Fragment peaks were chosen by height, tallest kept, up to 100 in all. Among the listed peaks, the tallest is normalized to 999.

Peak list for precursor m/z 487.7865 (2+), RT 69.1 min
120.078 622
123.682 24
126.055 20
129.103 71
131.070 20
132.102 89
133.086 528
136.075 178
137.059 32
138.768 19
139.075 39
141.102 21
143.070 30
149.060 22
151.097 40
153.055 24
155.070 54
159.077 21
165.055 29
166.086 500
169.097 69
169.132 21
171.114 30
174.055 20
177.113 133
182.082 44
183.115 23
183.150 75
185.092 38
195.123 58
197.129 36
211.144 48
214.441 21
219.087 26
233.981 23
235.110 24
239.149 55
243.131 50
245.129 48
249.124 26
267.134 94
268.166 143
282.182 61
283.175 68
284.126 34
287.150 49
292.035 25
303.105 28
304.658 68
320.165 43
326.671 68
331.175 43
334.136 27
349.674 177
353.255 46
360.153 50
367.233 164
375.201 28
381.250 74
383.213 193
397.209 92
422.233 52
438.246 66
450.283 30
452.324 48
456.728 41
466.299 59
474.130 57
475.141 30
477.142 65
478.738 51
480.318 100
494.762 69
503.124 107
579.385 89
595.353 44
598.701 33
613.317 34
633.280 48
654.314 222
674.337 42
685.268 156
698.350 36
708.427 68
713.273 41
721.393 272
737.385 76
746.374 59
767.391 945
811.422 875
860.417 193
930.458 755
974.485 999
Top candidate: LPAVVVETF (prob. 0.90)
Mods: none
Molecular formula: C47H75N9O13
Theoretical neutral mass: 973.5484 Da
Explained intensity: 12%
Bonds covered: 7 of 8
Organism: Homo sapiens
Residues whose order the peaks leave open: L1-P2
Annotated peaks:
166.09: y1
480.32: b5
267.13: y2
579.39: b6
183.15: a2
381.25: b4
708.43: b7
282.18: b3
452.32: a5
211.14: b2
353.26: a4
249.12: y2-H2O

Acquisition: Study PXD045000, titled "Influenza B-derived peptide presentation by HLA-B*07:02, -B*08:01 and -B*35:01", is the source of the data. Sample species: Homo sapiens. The sample: strain: C1R.B*35:01; material: B-lymphoblastoid cells; genotype: transfected with HLA-B*35:01; treatment: uninfected; extract: HLA class I peptides immunopurified with W6/32 antibody; fraction: pool 8. Undigested sample; no protease applied. Mass spectrometer: Q Exactive.